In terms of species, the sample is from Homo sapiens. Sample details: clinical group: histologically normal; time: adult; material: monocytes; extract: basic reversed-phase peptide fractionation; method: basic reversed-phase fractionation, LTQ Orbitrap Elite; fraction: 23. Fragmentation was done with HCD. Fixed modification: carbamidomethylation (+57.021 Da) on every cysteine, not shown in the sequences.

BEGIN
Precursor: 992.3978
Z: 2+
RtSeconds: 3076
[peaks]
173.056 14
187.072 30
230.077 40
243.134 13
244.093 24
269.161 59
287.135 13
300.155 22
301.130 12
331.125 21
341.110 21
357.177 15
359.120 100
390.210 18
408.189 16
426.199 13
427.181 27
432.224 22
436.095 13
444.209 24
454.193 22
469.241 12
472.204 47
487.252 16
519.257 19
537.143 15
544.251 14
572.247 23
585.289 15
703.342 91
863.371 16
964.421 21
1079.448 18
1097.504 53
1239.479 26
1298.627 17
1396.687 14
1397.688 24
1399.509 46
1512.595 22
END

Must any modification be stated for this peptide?
No reportable modification.

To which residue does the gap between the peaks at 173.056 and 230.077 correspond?
Taking the difference yields 57.021, in agreement with glycine (G), residue mass 57.021.

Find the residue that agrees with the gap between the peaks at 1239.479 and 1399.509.
gap=160.030; residue=cysteine (C) with carbamidomethylation; residue mass=160.031

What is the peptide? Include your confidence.
DGGELLCCDTCPSSYHI - 0.99

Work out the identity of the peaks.
ion	m/z
b4+	359.12
y6+	703.34
y2+	269.16
b5+	472.20
y11+	1399.51
b3+	230.08
int GE	187.07
y10+	1239.48
int GGE	244.09
a5+	444.21
int PSSYH	572.25
y3+	432.22
y12+	1512.60
b5-H2O+	454.19
int GEL	300.16
a4+	331.13
b4-H2O+	341.11
y8+	964.42
y4+	519.26
y9+	1079.45
y7+	863.37
int CCDT	537.14
b6+	585.29
int GGEL	357.18
b2+	173.06
int CCD	436.10
int EL	243.13
int YH	301.13